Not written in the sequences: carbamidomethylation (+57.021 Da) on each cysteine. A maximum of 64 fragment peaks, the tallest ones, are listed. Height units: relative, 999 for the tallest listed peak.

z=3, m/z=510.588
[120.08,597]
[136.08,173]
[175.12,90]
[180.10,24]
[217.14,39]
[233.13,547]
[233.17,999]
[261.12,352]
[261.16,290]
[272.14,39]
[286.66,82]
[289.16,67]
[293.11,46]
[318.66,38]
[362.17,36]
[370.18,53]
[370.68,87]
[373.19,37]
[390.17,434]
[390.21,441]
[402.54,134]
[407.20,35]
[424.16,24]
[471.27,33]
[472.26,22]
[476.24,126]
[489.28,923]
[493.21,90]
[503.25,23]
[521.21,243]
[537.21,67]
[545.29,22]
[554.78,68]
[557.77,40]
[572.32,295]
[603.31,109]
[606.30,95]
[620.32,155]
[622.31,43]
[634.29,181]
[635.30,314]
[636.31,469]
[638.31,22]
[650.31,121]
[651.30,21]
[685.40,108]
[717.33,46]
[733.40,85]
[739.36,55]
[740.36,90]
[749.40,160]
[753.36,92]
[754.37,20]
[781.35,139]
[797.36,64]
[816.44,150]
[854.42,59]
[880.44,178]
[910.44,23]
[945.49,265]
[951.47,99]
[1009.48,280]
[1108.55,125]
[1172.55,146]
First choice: IFPYEMLM(ox)VTNR
Reliability: fair
Alternatives: IFPYEM(ox)LMVTNR - speculative
The peaks do not settle the modification site.
Protein match: Actin-binding LIM protein 1 (ABLIM1, O14639)
Matched peaks under the best match:
- 175.12: y1
- 289.16: y2
- 390.21: y3
- 489.28: y4
- 636.31: y5
- 318.66: y5++
- 749.40: y6
- 880.44: y7
- 1009.48: y8
- 1172.55: y9
- 635.30: y10++
- 261.16: b2
- 272.14: y2-NH3
- 373.19: y3-NH3
- 471.27: y4-H2O
- 472.26: y4-NH3
- 572.32: y5-CH4SO
- 286.66: y5-CH4SO++
- 685.40: y6-CH4SO
- 816.44: y7-CH4SO
- 945.49: y8-CH4SO
- 1108.55: y9-CH4SO
- 603.31: y10-CH4SO++
- 233.17: a2
- 233.13: internal PY-CO
- 261.12: internal PY
- 293.11: internal YE
- 390.17: internal PYE
- 424.16: internal YEM
- 521.21: internal PYEM
- 634.29: internal PYEML
- 120.08: imm(F)
- 136.08: imm(Y)

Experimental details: Taxonomy: Homo sapiens. The protein sample was treated with trypsin for digestion. The technique used to fragment the peptides was HCD.